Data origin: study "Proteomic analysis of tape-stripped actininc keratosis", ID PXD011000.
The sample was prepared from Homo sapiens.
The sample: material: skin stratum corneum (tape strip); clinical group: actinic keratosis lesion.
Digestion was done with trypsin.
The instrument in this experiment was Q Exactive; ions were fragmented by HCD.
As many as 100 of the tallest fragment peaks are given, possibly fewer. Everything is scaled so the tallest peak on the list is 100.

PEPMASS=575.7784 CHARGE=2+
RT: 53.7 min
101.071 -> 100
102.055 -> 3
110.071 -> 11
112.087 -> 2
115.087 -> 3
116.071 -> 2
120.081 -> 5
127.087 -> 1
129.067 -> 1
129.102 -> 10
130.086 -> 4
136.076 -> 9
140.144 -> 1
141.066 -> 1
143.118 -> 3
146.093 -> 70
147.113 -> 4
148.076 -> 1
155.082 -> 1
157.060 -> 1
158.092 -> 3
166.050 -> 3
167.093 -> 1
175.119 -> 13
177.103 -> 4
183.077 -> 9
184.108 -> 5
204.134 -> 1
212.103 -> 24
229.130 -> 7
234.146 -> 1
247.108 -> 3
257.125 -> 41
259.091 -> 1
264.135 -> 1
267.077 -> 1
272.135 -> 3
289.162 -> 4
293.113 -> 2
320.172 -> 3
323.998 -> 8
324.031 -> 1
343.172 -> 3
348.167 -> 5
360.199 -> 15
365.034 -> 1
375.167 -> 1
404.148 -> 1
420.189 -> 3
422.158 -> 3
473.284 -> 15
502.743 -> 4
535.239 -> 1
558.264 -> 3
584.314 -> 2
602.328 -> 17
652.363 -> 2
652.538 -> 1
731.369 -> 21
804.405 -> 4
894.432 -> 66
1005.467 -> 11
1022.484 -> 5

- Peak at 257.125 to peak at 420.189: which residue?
  A difference of 163.064 is observed; it matches tyrosine (Y), residue mass 163.063.

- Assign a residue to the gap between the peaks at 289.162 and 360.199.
  The peaks are 71.037 apart, matching alanine (A) with residue mass 71.037.

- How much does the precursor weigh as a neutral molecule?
  Result 1149.542 Da; calc: (m/z − 1.00728) × 2.

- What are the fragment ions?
  175.119 = y1 +R, 289.162 = y2 +N, 360.199 = y3 +A, 473.284 = y4 +I, 602.328 = y5 +E, 731.369 = y6 +E, 894.432 = y7 +Y, 1022.484 = y8 +Q, 129.067 = b1 +(+57.02)-A, 257.125 = b2 +Q, 420.189 = b3 +Y, 158.092 = y1-NH3, 272.135 = y2-NH3, 343.172 = y3-NH3, 584.314 = y5-H2O, 1005.467 = y8-NH3, 502.743 = y8-H2O++, 101.071 = a1, 229.130 = a2, 259.091 = EE internal, 293.113 = YE internal, 404.148 = YEE-H2O internal, 422.158 = YEE internal, 535.239 = YEEI internal, 102.055 = imm. E, 112.087 = imm. R-NH3, 136.076 = imm. Y

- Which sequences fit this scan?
  (+57.02)-AQYEEIANR (90%)

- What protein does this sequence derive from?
  Keratin, type II cytoskeletal 5 (KRT5, P13647), residues 344 to 352.

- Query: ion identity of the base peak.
  Ion a1 is the peak at m/z 101.071: the first residue (A), charge 1+, minus CO.

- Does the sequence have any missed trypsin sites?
  Count: 0.

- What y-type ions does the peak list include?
  y1, y2, y3, y4, y5, y6, y7 and y8.